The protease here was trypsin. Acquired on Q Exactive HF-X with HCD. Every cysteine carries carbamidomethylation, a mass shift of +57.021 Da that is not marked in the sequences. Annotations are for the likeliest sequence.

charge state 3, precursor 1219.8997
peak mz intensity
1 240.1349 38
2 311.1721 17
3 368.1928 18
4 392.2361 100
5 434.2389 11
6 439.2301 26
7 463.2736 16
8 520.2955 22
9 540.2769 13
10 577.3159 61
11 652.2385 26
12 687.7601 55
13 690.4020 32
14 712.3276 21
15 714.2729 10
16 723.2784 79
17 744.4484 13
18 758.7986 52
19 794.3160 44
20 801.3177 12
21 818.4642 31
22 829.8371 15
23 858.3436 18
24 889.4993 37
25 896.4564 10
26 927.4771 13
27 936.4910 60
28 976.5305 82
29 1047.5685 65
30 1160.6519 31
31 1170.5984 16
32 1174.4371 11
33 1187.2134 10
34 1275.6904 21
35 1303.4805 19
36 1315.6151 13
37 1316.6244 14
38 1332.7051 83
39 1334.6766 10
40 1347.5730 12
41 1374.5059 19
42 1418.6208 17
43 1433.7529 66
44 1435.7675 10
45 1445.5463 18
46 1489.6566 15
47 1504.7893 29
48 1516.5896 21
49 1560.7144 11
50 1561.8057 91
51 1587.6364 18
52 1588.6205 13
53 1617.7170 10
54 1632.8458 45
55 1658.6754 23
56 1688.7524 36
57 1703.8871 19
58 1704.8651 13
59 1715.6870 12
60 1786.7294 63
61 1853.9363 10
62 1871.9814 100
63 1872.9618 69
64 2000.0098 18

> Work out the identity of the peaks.
392.2361 is y(3), 463.2736 is y(4), 520.2955 is y(5), 577.3159 is y(6), 690.4020 is y(7), 818.4642 is y(8), 889.4993 is y(9), 976.5305 is y(10), 1047.5685 is y(11), 1160.6519 is y(12), 1275.6904 is y(13), 1332.7051 is y(14), 1433.7529 is y(15), 1504.7893 is y(16), 1561.8057 is y(17), 1632.8458 is y(18), 1703.8871 is y(19), 1871.9814 is y(21), 936.4910 is y(21)^2+, 801.3177 is b(8), 1174.4371 is b(11), 1303.4805 is b(12), 1374.5059 is b(13), 1445.5463 is b(14), 1516.5896 is b(15), 1587.6364 is b(16), 1658.6754 is b(17), 1715.6870 is b(18), 1786.7294 is b(19), 927.4771 is y(21)-H2O^2+, 434.2389 is b(5)-H3PO4, 1347.5730 is b(14)-H3PO4, 1418.6208 is b(15)-H3PO4, 1489.6566 is b(16)-H3PO4, 1617.7170 is b(18)-H3PO4, 1688.7524 is b(19)-H3PO4, 240.1349 is APA internal, 311.1721 is APAA internal, 368.1928 is PAAAG internal, 439.2301 is PAAAGA internal

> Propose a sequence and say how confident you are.
1. IGPPS[+79.9663]PGDDEEEAAAAAGAPAAAGATGDLASAQLGGAPNR[+6.0201] - 99%

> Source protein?
Transcription factor Sp3 (SP3, Q02447), residues 69 to 108.

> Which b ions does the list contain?
b8, b11, b12, b13, b14, b15, b16, b17, b18 and b19.